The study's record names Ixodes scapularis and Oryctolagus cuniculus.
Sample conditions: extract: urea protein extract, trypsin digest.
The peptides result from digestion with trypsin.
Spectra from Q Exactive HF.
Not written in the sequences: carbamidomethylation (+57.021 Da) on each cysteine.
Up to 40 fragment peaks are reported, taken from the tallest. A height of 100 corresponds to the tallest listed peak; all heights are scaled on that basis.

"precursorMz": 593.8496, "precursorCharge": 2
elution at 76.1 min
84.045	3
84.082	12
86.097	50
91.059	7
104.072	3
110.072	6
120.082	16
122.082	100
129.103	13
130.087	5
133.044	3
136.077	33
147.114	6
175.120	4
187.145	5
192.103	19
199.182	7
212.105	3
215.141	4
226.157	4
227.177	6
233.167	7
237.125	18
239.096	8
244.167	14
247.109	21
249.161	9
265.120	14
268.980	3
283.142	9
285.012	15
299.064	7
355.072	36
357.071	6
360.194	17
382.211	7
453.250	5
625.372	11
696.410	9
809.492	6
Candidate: YTILAPNAVPK (confidence 99%)
Mass error: +7.5 ppm; Matched intensity: 47%; Cleavages seen: 6 of 10; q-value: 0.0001; Source protein: Putative myosin class i heavy chain (A0A4D5S0C3); Protein positions: 718-728; Taxon: Ixodes scapularis; Residues the ladder does not order: Y1-T2, P6-V9
Assignments:
86.10 → immonium L/I
136.08 → immonium Y
247.11 → b2-H2O+
237.13 → a2+
360.19 → b3-H2O+
244.17 → y2+
265.12 → b2+
129.10 → y1-H2O+
84.08 → immonium K-NH3
625.37 → y6+
696.41 → y7+
283.14 → internal APN
382.21 → internal PNAV
809.49 → y8+
147.11 → y1+
130.09 → y1-NH3+
226.16 → y2-H2O+